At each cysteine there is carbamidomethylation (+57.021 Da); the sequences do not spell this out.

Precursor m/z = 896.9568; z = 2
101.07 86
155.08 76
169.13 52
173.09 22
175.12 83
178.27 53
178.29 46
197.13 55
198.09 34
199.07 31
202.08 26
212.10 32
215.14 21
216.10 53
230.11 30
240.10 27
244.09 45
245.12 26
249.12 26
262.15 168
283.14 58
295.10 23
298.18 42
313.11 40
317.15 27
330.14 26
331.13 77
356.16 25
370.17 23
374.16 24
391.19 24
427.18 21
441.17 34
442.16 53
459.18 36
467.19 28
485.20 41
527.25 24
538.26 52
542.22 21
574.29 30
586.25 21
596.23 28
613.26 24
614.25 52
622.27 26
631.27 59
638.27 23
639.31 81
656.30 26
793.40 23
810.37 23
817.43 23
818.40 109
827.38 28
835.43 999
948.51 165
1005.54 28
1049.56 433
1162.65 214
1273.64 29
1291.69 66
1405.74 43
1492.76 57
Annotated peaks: 175.12: y1; 262.15: y2; 391.19: y3; 538.26: y4; 639.31: y5; 835.43: y7; 948.51: y8; 1049.56: y9; 1162.65: y10; 1291.69: y11; 1405.74: y12; 1492.76: y13; 173.09: b2; 631.27: b6; 245.12: y2-NH3; 374.16: y3-NH3; 817.43: y7-H2O; 818.40: y7-NH3; 155.08: b2-H2O; 283.14: b3-H2O; 370.17: b4-H2O; 485.20: b5-NH3; 613.26: b6-H2O; 614.25: b6-NH3; 827.38: b8-H2O; 169.13: internal PV-CO; 197.13: internal PV; 198.09: internal QS-H2O; 202.08: internal SN; 212.10: internal TQ-H2O; 215.14: internal IT; 216.10: internal QS; 230.11: internal TQ; 244.09: internal NE; 249.12: internal TF; 298.18: internal PVT; 313.11: internal SNE-H2O; 317.15: internal TQS; 330.14: internal QSN; 331.13: internal SNE; 459.18: internal QSNE; 574.29: internal PVTFE; 101.07: imm(Q)
Putative peptide: ATQSNEITIPVTFESR
Match confidence: 99%
Chemical formula: C77H125N21O28
Monoisotopic mass: 1791.9003 Da
Precursor mass error: -0.7 ppm
Share of listed intensity explained: 86%
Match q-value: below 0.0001
From protein: Heat shock protein beta-1 (HSPB1, P04792)
Protein positions: 173-188
Organism: Homo sapiens
Measured neutral mass: 1791.899 Da
Order not fixed by the main ion series: A1-T2, P10-V11

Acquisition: Sample source (organism): Homo sapiens. Conditions of this sample: material: conditioned medium; strain: leader subpopulation. Enzymatic digestion was performed using trypsin. Data were collected with HCD fragmentation on Thermo Orbitrap Fusion Lumos Tribrid.